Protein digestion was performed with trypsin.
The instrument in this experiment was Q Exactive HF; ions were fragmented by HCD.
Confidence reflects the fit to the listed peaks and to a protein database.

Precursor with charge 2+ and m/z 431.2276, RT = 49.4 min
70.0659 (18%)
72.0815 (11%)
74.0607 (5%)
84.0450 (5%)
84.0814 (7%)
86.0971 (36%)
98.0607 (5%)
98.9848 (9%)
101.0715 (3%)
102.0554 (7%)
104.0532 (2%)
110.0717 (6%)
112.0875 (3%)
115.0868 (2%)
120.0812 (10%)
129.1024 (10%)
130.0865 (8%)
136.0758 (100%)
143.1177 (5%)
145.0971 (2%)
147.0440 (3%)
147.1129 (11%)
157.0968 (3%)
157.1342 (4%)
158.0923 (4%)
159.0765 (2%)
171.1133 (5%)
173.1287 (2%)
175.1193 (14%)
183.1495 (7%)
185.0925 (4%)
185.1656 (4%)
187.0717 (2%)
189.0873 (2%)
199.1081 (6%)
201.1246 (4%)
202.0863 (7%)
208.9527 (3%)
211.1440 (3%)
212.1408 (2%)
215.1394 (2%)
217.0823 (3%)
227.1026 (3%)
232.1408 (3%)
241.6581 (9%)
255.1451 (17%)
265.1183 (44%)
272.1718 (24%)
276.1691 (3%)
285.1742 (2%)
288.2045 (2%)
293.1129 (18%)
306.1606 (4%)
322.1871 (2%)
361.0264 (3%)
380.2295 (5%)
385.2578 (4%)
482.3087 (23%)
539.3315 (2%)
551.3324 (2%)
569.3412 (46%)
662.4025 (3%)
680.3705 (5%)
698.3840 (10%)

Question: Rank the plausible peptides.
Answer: YESPIPR
Match probability: 99%

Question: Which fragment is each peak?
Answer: y1 175.12, y2 272.17, y3 385.26, y4 482.31, y4^2+ 241.66, y5 569.34, y5^2+ 285.17, y6 698.38, b2 293.11, y1-NH3 158.09, y2-NH3 255.15, y5-H2O 551.33, y5-H2O^2+ 276.17, y6-H2O 680.37, a2 265.12, int(SP-CO) 157.10, int(PI-CO) 183.15, int(SP) 185.09, int(ES-CO) 189.09, int(PI) 211.14, int(ES) 217.08, imm P 70.07, imm E-H2O 84.05, imm L/I 86.10, imm E 102.06, imm R-NH3 112.09, imm Y 136.08

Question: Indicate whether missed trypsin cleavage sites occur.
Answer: The peptide contains none.

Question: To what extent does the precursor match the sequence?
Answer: Theoretical m/z 431.2269; mass error +1.7 ppm.

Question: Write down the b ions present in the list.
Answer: b2.

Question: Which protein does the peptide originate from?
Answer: InTestinal NeureXin-like (itx-1, O45000, Caenorhabditis elegans), residues 1099 to 1105.